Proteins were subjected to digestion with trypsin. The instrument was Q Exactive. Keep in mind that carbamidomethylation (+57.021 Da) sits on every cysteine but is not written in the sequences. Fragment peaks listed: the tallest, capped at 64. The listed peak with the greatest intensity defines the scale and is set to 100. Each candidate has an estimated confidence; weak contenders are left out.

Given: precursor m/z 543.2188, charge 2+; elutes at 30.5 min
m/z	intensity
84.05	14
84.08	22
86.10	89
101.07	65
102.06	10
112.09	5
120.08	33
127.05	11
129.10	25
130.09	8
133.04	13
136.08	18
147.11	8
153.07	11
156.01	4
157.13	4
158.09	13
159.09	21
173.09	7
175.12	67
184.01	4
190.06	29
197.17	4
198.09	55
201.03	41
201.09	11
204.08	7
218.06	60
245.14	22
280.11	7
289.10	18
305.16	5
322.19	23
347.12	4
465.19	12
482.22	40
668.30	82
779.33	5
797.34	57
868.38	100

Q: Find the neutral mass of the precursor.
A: Take the m/z, subtract 1.00728, multiply what remains by 2, and you get 1084.423 Da.

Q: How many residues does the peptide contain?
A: 8 residues in total.

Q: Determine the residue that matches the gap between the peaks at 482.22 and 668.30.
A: Peak-to-peak difference 186.08; matches tryptophan (W), residue mass 186.08.

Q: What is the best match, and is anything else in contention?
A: GCAEWCFR [very strong]

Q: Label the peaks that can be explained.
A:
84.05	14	imm E-18
84.08	22	?
86.10	89	?
101.07	65	?
102.06	10	imm E
112.09	5	imm R-17
120.08	33	imm F
127.05	11	?
129.10	25	?
130.09	8	?
133.04	13	imm C(cam)
136.08	18	?
147.11	8	?
153.07	11	?
156.01	4	?
157.13	4	?
158.09	13	y1-17
159.09	21	imm W
173.09	7	int AE-28
175.12	67	y1
184.01	4	?
190.06	29	a2
197.17	4	?
198.09	55	?
201.03	41	?
201.09	11	int AE
204.08	7	?
218.06	60	b2
245.14	22	?
280.11	7	?
289.10	18	b3
305.16	5	y2-17
322.19	23	y2
347.12	4	int WC
465.19	12	y3-17
482.22	40	y3
668.30	82	y4
779.33	5	y5-18
797.34	57	y5
868.38	100	y6

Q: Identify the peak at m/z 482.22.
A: Identity of m/z 482.22: y3 - the last 3 residues (CFR), charge 1+.

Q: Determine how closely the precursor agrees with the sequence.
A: Compared with the calculated m/z (543.2182), the error amounts to +1.1 ppm.

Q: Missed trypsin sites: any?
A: No site was missed.